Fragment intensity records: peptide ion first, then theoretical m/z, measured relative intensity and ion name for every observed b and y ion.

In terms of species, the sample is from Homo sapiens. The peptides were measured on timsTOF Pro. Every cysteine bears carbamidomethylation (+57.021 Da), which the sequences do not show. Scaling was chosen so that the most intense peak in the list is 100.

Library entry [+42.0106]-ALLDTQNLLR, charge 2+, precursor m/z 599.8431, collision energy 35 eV
288.203 41 y2
401.287 58 y3
515.330 63 y4
744.436 36 y6
798.399 65 b7
859.463 67 y7
972.547 45 y8
1085.631 100 y9

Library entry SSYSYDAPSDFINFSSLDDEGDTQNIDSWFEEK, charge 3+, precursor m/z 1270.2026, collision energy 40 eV
552.266 37 y4
774.294 100 b7
784.847 41 y13^2+
825.378 37 y6
849.368 73 y14^2+
940.405 64 y7
1107.969 18 y19^2+
1167.532 5 y9
1518.157 36 y26^2+

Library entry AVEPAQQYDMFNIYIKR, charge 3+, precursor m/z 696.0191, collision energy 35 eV
290.184 100 y4^2+
416.298 35 y3
542.802 33 y8^2+
579.361 52 y4
600.316 35 y9^2+
681.847 29 y10^2+
692.445 51 y5
745.877 34 y11^2+
806.488 17 y6
845.424 31 y13^2+
893.951 36 y14^2+
953.557 17 y7
958.472 35 y15^2+
1199.624 8 y9
1362.688 13 y10

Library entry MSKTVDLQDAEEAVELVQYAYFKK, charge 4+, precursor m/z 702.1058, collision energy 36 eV
331.663 97 b6^2+
422.276 89 y3
448.222 66 b4
509.747 76 b9^2+
547.291 28 b5
585.340 60 y4
656.377 69 y5
662.318 70 b6
674.308 53 b12^2+
694.385 72 y11^2+
775.402 55 b7
819.440 100 y6
947.499 72 y7
951.978 80 y16^2+
1016.007 95 y17^2+
1046.567 69 y8
1089.525 34 b10
1159.651 26 y9
1288.694 34 y10

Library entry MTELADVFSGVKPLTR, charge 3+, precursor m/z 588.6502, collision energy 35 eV
243.655 8 y4^2+
502.798 100 y9^2+
552.332 76 y10^2+
614.398 56 y5
770.488 58 y7
857.520 52 y8
1004.589 37 y9

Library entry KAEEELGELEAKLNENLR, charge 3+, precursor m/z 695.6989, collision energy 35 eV
645.331 94 y5
664.862 98 y11^2+
693.373 76 y12^2+
720.883 67 b13^2+
757.373 50 b7
758.416 70 y6
886.415 51 b8
999.499 41 b9
1128.542 100 b10